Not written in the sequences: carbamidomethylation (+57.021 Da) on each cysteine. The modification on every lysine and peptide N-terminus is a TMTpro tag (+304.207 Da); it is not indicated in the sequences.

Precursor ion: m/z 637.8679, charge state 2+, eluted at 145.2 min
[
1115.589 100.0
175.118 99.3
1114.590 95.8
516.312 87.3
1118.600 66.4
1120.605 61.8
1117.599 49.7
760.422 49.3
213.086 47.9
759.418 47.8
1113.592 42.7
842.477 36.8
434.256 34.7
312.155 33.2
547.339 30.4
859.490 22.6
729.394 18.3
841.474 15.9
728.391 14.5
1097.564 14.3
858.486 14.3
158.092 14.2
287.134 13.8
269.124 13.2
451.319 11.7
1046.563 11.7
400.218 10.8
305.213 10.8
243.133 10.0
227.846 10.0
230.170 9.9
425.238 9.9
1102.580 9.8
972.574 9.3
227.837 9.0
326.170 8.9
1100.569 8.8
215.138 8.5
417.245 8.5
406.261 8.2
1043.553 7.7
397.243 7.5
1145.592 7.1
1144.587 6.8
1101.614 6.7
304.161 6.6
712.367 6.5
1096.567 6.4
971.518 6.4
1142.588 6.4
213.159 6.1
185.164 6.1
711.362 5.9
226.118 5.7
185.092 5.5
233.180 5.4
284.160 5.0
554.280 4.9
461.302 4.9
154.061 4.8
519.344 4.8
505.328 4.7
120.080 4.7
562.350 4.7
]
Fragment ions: 158.092: y(1)-NH3, 175.118: y(1), 287.134: y(2)-NH3, 304.161: y(2), 305.213: cleaved tag, 312.155: PDV internal, 326.170: LPD internal, 400.218: y(3)-NH3, 406.261: a(1), 417.245: y(3), 425.238: LPDV internal, 434.256: b(1), 516.312: y(4), 519.344: a(2), 547.339: b(2), 554.280: PDVLE internal, 711.362: y(6)-NH3, 728.391: y(6), 759.418: b(4), 841.474: y(7), 858.486: b(5)
Call: ELPDVLER
Probability correct: 99%
Alternative assignments: none found
Precursor error: +0.8 ppm
Bonds covered: 6 of 7
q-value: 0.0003
Taxon: Homo sapiens
Precursor neutral mass: 1273.721 Da

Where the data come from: Sample species: Homo sapiens. Conditions of this sample: method: TMTpro 18-plex, Orbitrap HCD MS2. Digest: trypsin. Peptide fragmentation: HCD.